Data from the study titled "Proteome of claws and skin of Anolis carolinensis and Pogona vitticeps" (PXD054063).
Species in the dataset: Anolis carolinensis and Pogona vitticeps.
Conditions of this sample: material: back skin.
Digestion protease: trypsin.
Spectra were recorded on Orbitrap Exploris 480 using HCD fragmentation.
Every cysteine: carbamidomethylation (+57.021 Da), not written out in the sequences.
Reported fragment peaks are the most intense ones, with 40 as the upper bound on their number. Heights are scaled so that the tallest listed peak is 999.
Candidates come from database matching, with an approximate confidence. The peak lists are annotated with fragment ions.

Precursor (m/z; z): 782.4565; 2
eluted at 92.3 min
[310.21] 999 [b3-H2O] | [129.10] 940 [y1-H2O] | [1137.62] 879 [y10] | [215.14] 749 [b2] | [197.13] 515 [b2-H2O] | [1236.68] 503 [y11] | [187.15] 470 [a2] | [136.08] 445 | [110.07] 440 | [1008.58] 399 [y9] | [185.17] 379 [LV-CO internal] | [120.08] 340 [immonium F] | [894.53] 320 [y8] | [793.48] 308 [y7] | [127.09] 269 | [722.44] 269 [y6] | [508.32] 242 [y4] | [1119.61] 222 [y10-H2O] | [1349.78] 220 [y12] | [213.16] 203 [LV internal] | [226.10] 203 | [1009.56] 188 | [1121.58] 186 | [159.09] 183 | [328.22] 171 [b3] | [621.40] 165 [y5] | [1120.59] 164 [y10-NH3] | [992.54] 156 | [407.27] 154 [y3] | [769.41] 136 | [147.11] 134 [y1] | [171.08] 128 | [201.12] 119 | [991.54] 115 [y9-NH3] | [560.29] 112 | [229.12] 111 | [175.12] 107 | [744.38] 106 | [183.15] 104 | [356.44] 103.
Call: ITLVENTATLTFLK
Estimated confidence: 99%
Chemical formula: C72H122N16O22 | Monoisotopic mass: 1562.8920 Da | Bonds covered: 11 of 13 | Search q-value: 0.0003